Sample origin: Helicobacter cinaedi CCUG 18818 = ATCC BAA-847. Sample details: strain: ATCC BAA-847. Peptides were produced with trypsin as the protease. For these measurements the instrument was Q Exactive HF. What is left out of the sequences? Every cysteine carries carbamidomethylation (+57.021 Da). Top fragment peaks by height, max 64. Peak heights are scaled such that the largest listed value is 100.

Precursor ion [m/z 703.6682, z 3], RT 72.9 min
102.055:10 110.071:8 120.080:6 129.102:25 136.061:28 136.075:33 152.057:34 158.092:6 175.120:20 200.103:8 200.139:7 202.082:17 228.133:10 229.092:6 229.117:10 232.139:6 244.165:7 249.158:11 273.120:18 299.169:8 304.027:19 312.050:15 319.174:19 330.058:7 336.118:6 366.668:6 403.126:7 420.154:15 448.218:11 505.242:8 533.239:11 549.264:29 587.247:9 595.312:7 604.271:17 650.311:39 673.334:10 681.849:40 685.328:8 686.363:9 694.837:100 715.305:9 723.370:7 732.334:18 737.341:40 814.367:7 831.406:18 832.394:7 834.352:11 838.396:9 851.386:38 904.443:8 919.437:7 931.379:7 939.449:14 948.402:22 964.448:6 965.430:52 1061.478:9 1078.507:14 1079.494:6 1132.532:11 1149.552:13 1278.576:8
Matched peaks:
| m/z | ion |
|---|---|
| 175.120 | y1 +R |
| 232.139 | y2 +G |
| 319.174 | y3 +S |
| 448.218 | y4 +E |
| 549.264 | y5 +T |
| 650.311 | y6 +T |
| 737.341 | y7 +S |
| 851.386 | y8 +N |
| 965.430 | y9 +N |
| 1078.507 | y10 +L |
| 1149.552 | y11 +A |
| 1278.576 | y12 +E |
| 202.082 | b2 +SN |
| 273.120 | b3 +A |
| 420.154 | b4 +M[+15.9949] |
| 533.239 | b5 +L |
| 604.271 | b6 +A |
| 732.334 | b7 +Q |
| 831.406 | b8 +V |
| 158.092 | y1-NH3 |
| 834.352 | y8-NH3 |
| 948.402 | y9-NH3 |
| 1061.478 | y10-NH3 |
| 1132.532 | y11-NH3 |
| 403.126 | b4-NH3 |
| 587.247 | b6-NH3 |
| 715.305 | b7-NH3 |
| 814.367 | b8-NH3 |
| 505.242 | a5 |
| 200.103 | int(AQ) |
| 200.139 | int(QV-CO) |
| 228.133 | int(QV) |
| 229.092 | int(NN) |
| 229.117 | int(VE) |
| 299.169 | int(AQV) |
| 102.055 | imm(E) |
Putative peptide: SNAM[+15.9949]LAQVEALNNSTTESGR
Confidence: 0.99
Modified residues: oxidation on M4 | Theoretical neutral mass: 2107.9804 Da | Error: +1.1 ppm | Cleavages seen: 18 of 19 | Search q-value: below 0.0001 | Protein's organism: Helicobacter cinaedi | Order taken from the database: S1-N2